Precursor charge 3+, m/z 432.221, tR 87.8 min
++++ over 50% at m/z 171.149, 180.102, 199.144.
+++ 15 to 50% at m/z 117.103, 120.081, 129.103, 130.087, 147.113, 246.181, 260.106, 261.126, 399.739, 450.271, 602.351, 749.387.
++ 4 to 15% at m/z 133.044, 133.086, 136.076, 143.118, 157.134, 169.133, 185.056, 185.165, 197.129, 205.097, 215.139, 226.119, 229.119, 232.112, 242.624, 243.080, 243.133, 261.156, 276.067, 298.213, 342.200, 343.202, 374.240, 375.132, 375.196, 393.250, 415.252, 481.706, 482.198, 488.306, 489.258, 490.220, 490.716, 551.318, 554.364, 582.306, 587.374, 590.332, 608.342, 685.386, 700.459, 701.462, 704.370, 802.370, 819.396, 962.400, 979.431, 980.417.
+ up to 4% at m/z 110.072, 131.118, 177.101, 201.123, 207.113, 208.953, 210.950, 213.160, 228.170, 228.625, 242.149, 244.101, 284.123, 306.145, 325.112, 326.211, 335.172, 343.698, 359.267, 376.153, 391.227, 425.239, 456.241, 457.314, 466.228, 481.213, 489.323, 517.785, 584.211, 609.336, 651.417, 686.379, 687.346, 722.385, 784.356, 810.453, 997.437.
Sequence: VVVC(cam)DNGTGFVK (very strong)
Modifications: carbamidomethylation on C4
Calculated mass: 1293.6387 Da
Bond coverage: 9 of 11
Organism: Homo sapiens
Neutral mass: 1293.641 Da
Order taken from the database: C4-D5
Peak identities:
mz,ion
120.08,imm. F
129.10,y1-H2O
130.09,y1-NH3
133.04,imm. C(cam)
147.11,y1
171.15,a2
177.10,GF-CO internal
197.13,y3 2+
199.14,b2
205.10,GF internal
228.17,y2-H2O
232.11,VC(cam)-CO internal
246.18,y2
260.11,VC(cam) internal
276.07,C(cam)D internal
298.21,b3
306.15,TGF internal
375.13,VC(cam)D internal
393.25,y3
450.27,y4
490.22,y9-H2O 2+
490.72,y9-NH3 2+
551.32,y5
590.33,y6-H2O
608.34,y6
704.37,y7-H2O
722.39,y7
819.40,y8-H2O
979.43,y9-H2O
980.42,y9-NH3
997.44,y9

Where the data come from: The material is from Homo sapiens. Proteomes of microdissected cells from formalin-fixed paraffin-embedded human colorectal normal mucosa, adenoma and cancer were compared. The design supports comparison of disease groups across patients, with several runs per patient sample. The sample: material: colorectal tissue, microdissected cells (FFPE); clinical group: normal mucosa. Protease: trypsin. The experiment used HCD for fragmentation.